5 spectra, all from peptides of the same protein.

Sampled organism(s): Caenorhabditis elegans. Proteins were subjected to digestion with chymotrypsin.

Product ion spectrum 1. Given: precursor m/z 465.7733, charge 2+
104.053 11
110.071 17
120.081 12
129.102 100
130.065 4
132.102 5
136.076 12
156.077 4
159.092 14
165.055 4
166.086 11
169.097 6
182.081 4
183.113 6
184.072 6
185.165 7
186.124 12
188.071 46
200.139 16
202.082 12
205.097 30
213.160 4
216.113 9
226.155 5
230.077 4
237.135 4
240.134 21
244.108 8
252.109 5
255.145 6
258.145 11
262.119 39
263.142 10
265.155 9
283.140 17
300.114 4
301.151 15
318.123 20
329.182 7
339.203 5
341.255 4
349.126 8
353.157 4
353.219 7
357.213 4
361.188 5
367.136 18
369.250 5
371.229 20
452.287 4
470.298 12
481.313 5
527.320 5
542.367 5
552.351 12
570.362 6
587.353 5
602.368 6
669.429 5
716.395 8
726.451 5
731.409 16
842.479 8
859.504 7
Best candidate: AKEKIVGW
Probability: 99%
Could also be: none close
Labelled peaks:
262.119 y2
205.097 y1
371.229 EKI internal
731.409 y6
200.139 b2
159.092 Imm-W
470.298 EKIV internal
552.351 b5-H2O
842.479 y7-NH3
244.108 y2-H2O
329.182 b3
859.504 y7
353.219 EKI-H2O internal
602.368 y5
183.113 b2-NH3
570.362 b5
542.367 a5
669.429 b6
726.451 b7
361.188 y3
341.255 KIV internal

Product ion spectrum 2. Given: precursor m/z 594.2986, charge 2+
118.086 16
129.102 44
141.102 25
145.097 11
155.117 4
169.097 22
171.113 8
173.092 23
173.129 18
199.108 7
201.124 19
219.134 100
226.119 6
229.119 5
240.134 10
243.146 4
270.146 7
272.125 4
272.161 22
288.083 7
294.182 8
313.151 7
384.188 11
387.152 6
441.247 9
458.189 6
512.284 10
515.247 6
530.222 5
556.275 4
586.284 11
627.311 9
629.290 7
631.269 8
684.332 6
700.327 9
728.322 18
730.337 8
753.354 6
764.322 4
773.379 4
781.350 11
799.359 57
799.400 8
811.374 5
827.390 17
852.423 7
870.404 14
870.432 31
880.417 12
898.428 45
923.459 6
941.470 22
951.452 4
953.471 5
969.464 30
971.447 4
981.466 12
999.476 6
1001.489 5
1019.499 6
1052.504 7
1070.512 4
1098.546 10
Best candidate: APTNKDGDVATV
Probability: 99%
Could also be: none close
Labelled peaks:
219.134 y2
799.359 b8
898.428 b9
870.432 a9
969.464 b10
141.102 a2
173.092 AT internal
272.161 y3-H2O
941.470 a10
169.097 b2
201.124 y2-H2O
118.086 y1
880.417 b9-H2O
384.188 b4
781.350 b8-H2O
145.097 AT-CO internal
1098.546 y11-H2O
512.284 b5
627.311 b6
441.247 PTNK internal
171.113 VA internal
288.083 DGD internal
313.151 PTN internal
199.108 PT internal
1052.504 b11-H2O
270.146 b3
684.332 b7
1019.499 y10
387.152 DGDV internal
1001.489 y10-H2O
243.146 NK internal
556.275 PTNKD internal
1070.512 b11
951.452 b10-H2O
272.125 GDV internal

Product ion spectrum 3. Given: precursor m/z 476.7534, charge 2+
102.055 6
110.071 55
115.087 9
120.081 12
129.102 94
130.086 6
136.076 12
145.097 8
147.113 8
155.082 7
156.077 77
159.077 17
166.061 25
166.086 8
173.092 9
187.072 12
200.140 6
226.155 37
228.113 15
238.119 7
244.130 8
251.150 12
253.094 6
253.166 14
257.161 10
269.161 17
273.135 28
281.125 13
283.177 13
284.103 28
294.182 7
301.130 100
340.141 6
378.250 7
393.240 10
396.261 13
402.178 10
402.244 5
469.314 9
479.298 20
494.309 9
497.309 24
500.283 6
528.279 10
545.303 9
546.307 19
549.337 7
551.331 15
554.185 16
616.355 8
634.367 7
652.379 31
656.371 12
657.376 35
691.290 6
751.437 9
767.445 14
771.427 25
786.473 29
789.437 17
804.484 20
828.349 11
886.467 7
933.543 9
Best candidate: YHTGPKLH
Probability: 99%
Could also be: none close
Labelled peaks:
301.130 b2
156.077 y1
110.071 Imm-H
652.379 y6
273.135 a2
771.427 y7-H2O
269.161 y2
789.437 y7
551.331 y5
396.261 GPKL internal
283.177 GPK internal
251.150 y2-H2O
136.076 Imm-Y
402.178 b3
494.309 y4
634.367 y6-H2O

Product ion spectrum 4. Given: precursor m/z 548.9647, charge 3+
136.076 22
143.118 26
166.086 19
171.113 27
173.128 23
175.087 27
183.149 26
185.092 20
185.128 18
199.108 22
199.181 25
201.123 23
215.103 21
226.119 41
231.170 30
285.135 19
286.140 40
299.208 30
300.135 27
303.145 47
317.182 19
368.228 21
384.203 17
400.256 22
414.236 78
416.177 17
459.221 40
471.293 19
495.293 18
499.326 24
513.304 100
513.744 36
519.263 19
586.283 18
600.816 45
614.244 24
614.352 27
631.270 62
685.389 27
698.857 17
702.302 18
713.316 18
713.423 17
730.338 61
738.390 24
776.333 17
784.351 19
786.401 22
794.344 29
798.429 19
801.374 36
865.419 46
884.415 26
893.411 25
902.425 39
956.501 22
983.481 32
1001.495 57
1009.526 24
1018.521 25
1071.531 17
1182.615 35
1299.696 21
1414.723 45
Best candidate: TNKDGDVATVKAVDVL
Probability: 99%
Could also be: none close
Labelled peaks:
414.236 KAVD internal
631.270 b6
730.338 b7
1001.495 b10
600.816 b12^2+
1414.723 b14
459.221 b4
286.140 DVA internal
902.425 b9
801.374 b8
1182.615 b12-H2O
983.481 b10-H2O
231.170 y2
299.208 VKA internal
884.415 b9-H2O
614.244 b6-NH3
400.256 ATVK internal
1299.696 b13
784.351 b8-NH3
713.316 b7-NH3
416.177 KDGD internal
698.857 b14-H2O^2+

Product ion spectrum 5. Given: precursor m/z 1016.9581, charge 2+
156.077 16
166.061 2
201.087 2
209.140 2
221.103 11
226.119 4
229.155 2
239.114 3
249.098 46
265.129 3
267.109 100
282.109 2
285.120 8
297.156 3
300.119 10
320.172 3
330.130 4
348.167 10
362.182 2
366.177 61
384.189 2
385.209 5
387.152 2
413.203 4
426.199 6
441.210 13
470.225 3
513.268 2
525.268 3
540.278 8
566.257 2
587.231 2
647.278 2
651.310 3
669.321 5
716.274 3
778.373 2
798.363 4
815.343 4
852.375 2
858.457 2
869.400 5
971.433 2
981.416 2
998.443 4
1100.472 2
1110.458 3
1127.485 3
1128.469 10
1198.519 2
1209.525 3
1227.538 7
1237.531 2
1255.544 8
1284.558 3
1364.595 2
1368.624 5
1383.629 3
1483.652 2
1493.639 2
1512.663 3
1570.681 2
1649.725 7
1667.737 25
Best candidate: EHVPSDIGAEEAEEVGVEH
Probability: 99%
Could also be: none close
Labelled peaks:
267.109 b2
366.177 b3
249.098 b2-H2O
1667.737 y16
156.077 y1
441.210 y4
348.167 b3-H2O
300.119 PSD internal
1255.544 y12
540.278 y5
285.120 y2
1649.725 b16
869.400 y8
385.209 EVGV internal
669.321 y6
1368.624 y13
798.363 y7
413.203 PSDI internal
998.443 y9
330.130 AEE internal
1127.485 y10
651.310 y6-H2O
239.114 a2
470.225 PSDIG internal
778.373 b7
1493.639 b14
1570.681 y15
1198.519 y11
384.189 y3
1237.531 y12-H2O
282.109 PSD-H2O internal
647.278 b6-H2O
1483.652 y14
201.087 AE internal
1364.595 b13
387.152 GAEE internal

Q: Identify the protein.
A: 26S proteasome non-ATPase regulatory subunit 7 (rpn-8, O61792).

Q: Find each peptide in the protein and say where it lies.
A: APTNKDGDVATV (2-13), TNKDGDVATVKAVDVL (4-19), AKEKIVGW (120-127), YHTGPKLH (128-135), EHVPSDIGAEEAEEVGVEH (189-207).

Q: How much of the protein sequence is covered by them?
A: 15%, that is 53 of 362 residues.